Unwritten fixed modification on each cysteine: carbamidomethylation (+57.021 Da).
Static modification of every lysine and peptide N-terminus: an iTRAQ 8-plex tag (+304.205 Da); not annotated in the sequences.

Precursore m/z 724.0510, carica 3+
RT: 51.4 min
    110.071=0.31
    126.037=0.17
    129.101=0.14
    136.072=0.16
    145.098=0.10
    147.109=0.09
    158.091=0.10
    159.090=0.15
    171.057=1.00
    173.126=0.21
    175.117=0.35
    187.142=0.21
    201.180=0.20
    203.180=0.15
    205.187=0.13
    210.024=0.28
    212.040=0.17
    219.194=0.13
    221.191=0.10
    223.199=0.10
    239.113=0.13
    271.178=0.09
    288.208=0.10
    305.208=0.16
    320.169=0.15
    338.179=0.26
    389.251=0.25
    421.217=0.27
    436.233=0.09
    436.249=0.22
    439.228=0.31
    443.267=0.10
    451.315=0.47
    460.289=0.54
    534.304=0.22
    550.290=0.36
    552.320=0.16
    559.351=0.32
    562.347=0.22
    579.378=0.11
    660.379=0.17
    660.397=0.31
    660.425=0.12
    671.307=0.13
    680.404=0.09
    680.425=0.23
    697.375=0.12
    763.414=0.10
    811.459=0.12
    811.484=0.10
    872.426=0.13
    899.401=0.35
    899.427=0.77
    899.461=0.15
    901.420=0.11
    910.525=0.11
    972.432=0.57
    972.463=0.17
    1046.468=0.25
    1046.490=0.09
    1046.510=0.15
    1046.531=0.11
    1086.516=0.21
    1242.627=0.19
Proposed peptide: MNFSDFLTVMTQK
Assignment confidence: near certain, 99%
Mods: only the fixed ones
Molecular formula: C83[13C]14H156N22[15N]2O27S2
Explained intensity: 23%
Organism: Felis catus
Order not fixed by the main ion series: S4-D5, L7-T8
Peak assignments: {"tag ion": 305.208, "b(1)": 436.249, "y(1)": 451.315, "b(2)": 550.290, "y(2)-17": 562.347, "y(2)": 579.378, "y(3)": 680.425, "b(3)": 697.375, "y(4)": 811.459, "b(5)": 899.427, "y(5)": 910.525, "b(6)": 1046.490, "b(8)-18": 1242.627}

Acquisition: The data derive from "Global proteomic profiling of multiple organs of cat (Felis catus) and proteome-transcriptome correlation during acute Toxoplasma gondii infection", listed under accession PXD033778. Sampled organism(s): Felis catus. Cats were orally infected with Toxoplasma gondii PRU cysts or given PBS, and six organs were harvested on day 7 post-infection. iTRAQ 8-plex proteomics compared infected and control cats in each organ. Sample details: time: 7 days post-infection. Proteins were digested with trypsin. Note that the instrument was TripleTOF 5600.